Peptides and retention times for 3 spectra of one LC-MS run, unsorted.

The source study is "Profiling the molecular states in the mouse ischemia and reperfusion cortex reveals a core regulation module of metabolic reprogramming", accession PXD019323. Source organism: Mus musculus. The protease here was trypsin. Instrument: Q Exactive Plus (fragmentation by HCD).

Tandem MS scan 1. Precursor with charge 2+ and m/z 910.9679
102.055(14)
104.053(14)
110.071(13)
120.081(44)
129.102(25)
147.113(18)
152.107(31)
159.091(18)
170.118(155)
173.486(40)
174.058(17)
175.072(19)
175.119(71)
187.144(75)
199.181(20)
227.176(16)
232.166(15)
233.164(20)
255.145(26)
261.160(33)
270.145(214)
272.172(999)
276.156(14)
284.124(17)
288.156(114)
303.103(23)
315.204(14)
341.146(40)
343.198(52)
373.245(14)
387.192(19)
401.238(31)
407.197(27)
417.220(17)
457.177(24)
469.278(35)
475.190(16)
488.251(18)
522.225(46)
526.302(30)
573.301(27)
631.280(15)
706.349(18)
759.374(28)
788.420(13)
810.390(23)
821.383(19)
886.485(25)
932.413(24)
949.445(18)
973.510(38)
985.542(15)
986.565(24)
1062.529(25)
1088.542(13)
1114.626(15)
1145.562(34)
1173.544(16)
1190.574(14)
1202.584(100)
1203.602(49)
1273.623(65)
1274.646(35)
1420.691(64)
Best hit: SSIIFAGGDK(hib)WSVDPR
P(correct): 0.90
Peaks accounted for:
* 272.172 = y2
* 270.145 = b3-H2O
* 288.156 = b3
* 1202.584 = y10
* 175.119 = y1
* 1273.623 = y11
* 1420.691 = y12
* 120.081 = immonium F
* 973.510 = y7
* 1145.562 = y9
* 261.160 = int IF
* 401.238 = b4
* 759.374 = y6
* 573.301 = y5
* 255.145 = y2-NH3
* 233.164 = int IF-CO
* 199.181 = int II-CO
* 175.072 = b2
* 488.251 = int K(hib)WS
* 159.091 = immonium W
* 227.176 = int II
* 373.245 = a4
* 1088.542 = y8
Retention time: 37.5 min

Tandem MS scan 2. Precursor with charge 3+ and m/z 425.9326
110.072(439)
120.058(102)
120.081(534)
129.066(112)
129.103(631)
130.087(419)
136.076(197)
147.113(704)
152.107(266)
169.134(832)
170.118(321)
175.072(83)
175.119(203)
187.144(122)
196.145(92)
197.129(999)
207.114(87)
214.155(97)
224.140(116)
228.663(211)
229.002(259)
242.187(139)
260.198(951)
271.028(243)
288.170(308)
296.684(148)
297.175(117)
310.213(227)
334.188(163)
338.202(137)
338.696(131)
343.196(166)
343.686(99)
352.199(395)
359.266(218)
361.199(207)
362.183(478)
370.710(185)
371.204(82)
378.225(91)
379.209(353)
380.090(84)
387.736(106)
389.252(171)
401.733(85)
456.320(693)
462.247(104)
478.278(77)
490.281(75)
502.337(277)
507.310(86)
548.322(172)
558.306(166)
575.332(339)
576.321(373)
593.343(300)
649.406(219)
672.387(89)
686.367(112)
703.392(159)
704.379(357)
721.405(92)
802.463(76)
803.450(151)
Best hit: QIHK(hib)QVPVLK
P(correct): 0.90
Peaks accounted for:
* 197.129 = int VP
* 260.198 = y2
* 169.134 = int VP-CO
* 147.113 = y1
* 456.320 = y4
* 129.103 = y1-H2O
* 362.183 = b3-NH3
* 110.072 = immonium H
* 130.087 = y1-NH3
* 352.199 = b5-H2O(2+)
* 576.321 = b4-NH3
* 704.379 = b5-NH3
* 379.209 = b3
* 575.332 = b4-H2O
* 288.170 = b4-H2O(2+)
* 593.343 = b4
* 310.213 = int PVL
* 359.266 = y3
* 228.663 = y4(2+)
* 343.196 = int K(hib)Q
* 703.392 = b5-H2O
* 803.450 = b6-NH3
* 242.187 = y2-H2O
* 297.175 = b4(2+)
* 224.140 = b2-H2O
* 214.155 = a2
* 721.405 = b5
* 401.733 = b6-H2O(2+)
* 802.463 = b6-H2O
Retention time: 20.2 min

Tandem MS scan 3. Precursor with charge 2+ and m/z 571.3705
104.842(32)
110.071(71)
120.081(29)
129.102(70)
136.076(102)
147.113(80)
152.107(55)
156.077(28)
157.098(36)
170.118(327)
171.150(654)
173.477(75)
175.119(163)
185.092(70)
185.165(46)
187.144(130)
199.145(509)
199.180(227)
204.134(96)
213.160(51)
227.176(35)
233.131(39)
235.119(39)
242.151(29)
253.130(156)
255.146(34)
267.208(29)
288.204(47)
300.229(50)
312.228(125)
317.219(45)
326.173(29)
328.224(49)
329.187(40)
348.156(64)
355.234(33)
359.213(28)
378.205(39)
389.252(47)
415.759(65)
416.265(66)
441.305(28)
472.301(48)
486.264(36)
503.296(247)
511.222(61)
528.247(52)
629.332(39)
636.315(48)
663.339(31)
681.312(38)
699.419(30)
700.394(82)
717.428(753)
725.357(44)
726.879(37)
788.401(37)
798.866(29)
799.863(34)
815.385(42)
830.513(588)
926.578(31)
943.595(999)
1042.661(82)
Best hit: VVLIK(hib)NTLR
P(correct): 0.90
Peaks accounted for:
* 943.595 = y7
* 717.428 = y5
* 171.150 = a2
* 830.513 = y6
* 199.145 = b2
* 503.296 = y4
* 199.180 = int LI-CO
* 175.119 = y1
* 312.228 = b3
* 700.394 = y5-NH3
* 1042.661 = y8
* 415.759 = y6(2+)
* 213.160 = int VL
* 300.229 = int IK(hib)-CO
* 328.224 = int IK(hib)
* 472.301 = y7(2+)
* 389.252 = y3
* 288.204 = y2
* 185.165 = int VL-CO
* 486.264 = y4-NH3
* 227.176 = int LI
* 699.419 = y5-H2O
* 441.305 = int LIK(hib)
* 359.213 = y5(2+)
Retention time: 27.7 min